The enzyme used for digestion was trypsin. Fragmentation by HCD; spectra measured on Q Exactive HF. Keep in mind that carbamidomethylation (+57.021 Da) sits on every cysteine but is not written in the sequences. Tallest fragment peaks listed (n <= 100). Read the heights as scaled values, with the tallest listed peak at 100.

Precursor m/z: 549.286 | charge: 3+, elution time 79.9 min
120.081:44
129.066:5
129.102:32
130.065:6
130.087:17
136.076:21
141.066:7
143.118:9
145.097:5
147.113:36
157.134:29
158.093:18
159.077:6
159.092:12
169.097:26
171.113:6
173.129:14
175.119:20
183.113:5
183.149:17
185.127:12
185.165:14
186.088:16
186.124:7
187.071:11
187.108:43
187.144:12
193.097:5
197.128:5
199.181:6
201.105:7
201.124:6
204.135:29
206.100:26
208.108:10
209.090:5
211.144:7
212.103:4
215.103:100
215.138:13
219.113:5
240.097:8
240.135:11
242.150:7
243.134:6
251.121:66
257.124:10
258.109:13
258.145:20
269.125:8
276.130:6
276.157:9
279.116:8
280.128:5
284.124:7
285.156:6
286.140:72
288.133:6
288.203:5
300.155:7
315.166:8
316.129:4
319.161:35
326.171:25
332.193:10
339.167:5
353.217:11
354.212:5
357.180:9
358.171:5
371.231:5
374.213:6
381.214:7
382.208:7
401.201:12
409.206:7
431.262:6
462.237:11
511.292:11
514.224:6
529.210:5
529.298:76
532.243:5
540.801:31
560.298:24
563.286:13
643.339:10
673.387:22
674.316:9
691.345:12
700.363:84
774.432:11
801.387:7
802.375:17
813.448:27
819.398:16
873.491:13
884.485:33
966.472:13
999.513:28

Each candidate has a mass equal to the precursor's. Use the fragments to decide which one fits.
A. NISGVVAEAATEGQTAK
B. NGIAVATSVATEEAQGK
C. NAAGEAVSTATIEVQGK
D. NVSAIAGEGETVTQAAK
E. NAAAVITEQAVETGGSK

Option C, NAAGEAVSTATIEVQGK. Tally of matched b and y ions: 2 for A, 6 for B, 10 for C, 2 for D and 3 for E.

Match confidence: 99%
Peaks accounted for: y1 at 147.113, y2 at 204.135, y3 at 332.193, y4 at 431.262, y5 at 560.298, y6 at 673.387, y7 at 774.432, b2 at 186.088, b3 at 257.124, b6 at 514.224, y1-H2O at 129.102, y1-NH3 at 130.087, y2-H2O at 186.124, y2-NH3 at 187.108, y3-NH3 at 315.166, b3-NH3 at 240.097, a2 at 158.093